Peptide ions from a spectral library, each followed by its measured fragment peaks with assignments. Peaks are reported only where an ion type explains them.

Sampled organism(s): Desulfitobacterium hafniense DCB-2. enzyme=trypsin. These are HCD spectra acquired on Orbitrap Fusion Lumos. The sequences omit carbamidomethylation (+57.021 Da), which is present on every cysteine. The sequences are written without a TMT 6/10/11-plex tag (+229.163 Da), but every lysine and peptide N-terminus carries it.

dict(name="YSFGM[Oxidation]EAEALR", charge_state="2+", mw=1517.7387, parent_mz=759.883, mz=[102.056,120.082,158.094,175.120,230.172,271.179,272.126,288.205,342.216,359.243,365.242,393.237,452.275,480.270,488.287,559.324,599.344,627.339,684.361,688.367,727.883,767.399,828.427,831.398,896.442,960.441,967.479,975.495,1062.529,1096.523,1167.560], abundance=[5,3,9,34,52,7,3,3,5,18,18,18,6,16,3,17,18,9,18,9,100,12,11,4,22,3,16,11,29,20,13], label=["imm. E","imm. F","y1-NH3","y1","intact tag","y2-NH3","internal AEA","y2","y3-NH3","y3","a1","b1","a2","b2","y4","y5","a3","b3","b4","y6","prec-CH4SO^2","b5-CH4SO","y8-CH4SO","b5","b6-CH4SO","b6","b7-CH4SO","y9-CH4SO","y10-CH4SO","b8-CH4SO","b9-CH4SO"])
Posterior probability: 99%

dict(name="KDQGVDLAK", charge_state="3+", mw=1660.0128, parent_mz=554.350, mz=[230.172,294.220,351.735,376.279,415.765,444.276,447.317,493.811,548.345,548.679,551.324,560.403,607.867,643.386,675.430,702.462,774.500,831.522,887.544,942.558,959.582,1074.610,1101.641,1214.727], abundance=[59,5,92,36,18,25,38,11,8,11,100,53,15,11,38,13,6,17,6,15,15,8,20,6], label=["intact tag","b1^2","b2^2","y1","b3^2","b4^2","y2","b5^2","prec-H2O^3","prec-NH3^3","b6^2","y3","b7^2","b8^2","y4","b2","y5","y6","b4","y7-NH3","y7","y8","b6","b7"])
Posterior probability: 99%

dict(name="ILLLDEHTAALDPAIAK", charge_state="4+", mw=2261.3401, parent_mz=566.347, mz=[102.056,110.072,141.103,157.135,169.098,185.130,230.172,239.116,267.111,315.262,343.257,376.279,447.317,456.342,532.326,560.402,569.427,573.844,582.850,609.363,618.368,631.439,644.882,653.887,682.512,710.430,758.937,767.943,797.539,898.587,926.582,1063.642], abundance=[2,23,5,3,6,3,17,2,4,4,7,39,100,8,20,38,10,22,28,24,21,9,5,36,5,4,10,40,36,4,35,4], label=["imm. E","imm. H","internal PA-CO","internal AL-CO","internal PA","internal AL","intact tag","internal HT","internal EH","a1","b1","y1","y2","b2","b7^2","y3","b3","b8-H2O^2","b8^2","b9-H2O^2","b9^2","y4","b10-H2O^2","b10^2","b4","b11^2","b12-H2O^2","b12^2","b5","a6","b6","b7"])
Posterior probability: 99%

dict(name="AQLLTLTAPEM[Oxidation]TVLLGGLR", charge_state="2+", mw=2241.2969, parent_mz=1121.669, mz=[175.121,227.105,230.173,273.215,301.210,401.275,429.271,514.360,542.355,655.440,727.488,738.479,756.488,851.562,869.570,911.577,952.616,970.619,1023.653,1041.659,1137.672,1309.756,1310.763,1523.890,1524.897,1636.980,1637.981], abundance=[21,14,45,23,49,25,100,34,71,51,24,20,44,14,12,12,10,37,22,18,52,25,36,20,29,15,22], label=["y1","internal PE","intact tag","a1","b1","a2","b2","a3","b3","b4","y7","b5-H2O","b5","b6-H2O","b6","y9-CH4SO","b7-H2O","b7","b8-H2O","b8","y11-CH4SO","y13-CH4SO","y13-CH4SO M+1","y15-CH4SO","y15-CH4SO M+1","y16-CH4SO","y16-CH4SO M+1"])
Posterior probability: 99%

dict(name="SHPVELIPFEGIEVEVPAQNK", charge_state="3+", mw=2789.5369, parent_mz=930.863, mz=[120.082,141.103,169.099,169.135,197.130,201.125,211.109,217.135,229.120,230.172,243.136,245.130,297.158,300.157,317.205,325.698,326.174,334.142,358.164,374.174,376.280,390.220,393.741,426.270,431.196,436.254,439.258,446.762,454.265,490.323,503.303,544.282,601.355,618.383,622.393,650.389,672.393,673.324,689.420,718.399,751.438,769.448,779.432,786.474,839.466,864.523,885.544,892.517,977.607,1005.602,1014.587,1113.658,1242.697,1435.796], abundance=[3,3,2,3,4,5,2,21,7,21,4,17,4,3,5,9,6,5,3,12,10,44,5,8,30,5,4,33,37,16,7,5,6,9,4,5,2,8,9,4,7,5,37,100,2,8,13,51,14,71,10,5,5,4], label=["imm. F","internal PA-CO","internal PA","internal PV-CO","internal PV","internal VE-CO","internal VE-H2O","internal PF-CO","internal VE","intact tag","internal EL","internal PF","internal PAQ","internal EGI","b1","b4^2","internal PVE","internal FEG","internal EVE","internal PFE","y1","b5^2","y5^2","a2","internal PFEG","b2-H2O","internal PVEL","b6^2","b2","y2","b7^2","internal PFEGI","y3-NH3","y3","a4","b4","y4-NH3","internal PFEGIE","y4","b11^2","a5","y5-NH3","b5","y5","b13^2","a6","y6","b6","a7","b7","y7","y8","y9","b11"])
Posterior probability: 99%